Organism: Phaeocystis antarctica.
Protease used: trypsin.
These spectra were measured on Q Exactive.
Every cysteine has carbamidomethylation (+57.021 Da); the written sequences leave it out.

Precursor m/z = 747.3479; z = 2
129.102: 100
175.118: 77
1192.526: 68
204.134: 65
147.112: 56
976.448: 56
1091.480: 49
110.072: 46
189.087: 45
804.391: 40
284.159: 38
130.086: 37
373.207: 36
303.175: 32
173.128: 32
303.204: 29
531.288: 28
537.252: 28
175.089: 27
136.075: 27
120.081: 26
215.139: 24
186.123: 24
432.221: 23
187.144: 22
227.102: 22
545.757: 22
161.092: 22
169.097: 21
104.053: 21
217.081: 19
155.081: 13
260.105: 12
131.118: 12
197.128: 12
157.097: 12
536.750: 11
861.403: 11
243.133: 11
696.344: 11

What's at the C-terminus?
Arginine, i.e. R.

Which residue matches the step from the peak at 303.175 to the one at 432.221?
The gap equals 129.046 and corresponds to glutamate (E), which has a residue mass of 129.043.

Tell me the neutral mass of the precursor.
With 1.00728 as the proton mass, (m/z − 1.00728) × 2 = 1492.681 Da.

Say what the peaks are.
[(175.118, "y1"), (303.175, "y3"), (432.221, "y4"), (531.288, "y5"), (804.391, "y7"), (976.448, "y9"), (1091.480, "y10"), (1192.526, "y11"), (189.087, "b2"), (284.159, "b3-H2O"), (161.092, "a2")]

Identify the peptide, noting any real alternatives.
TSITDGDCLVEGAR
Confidence in the match: 99%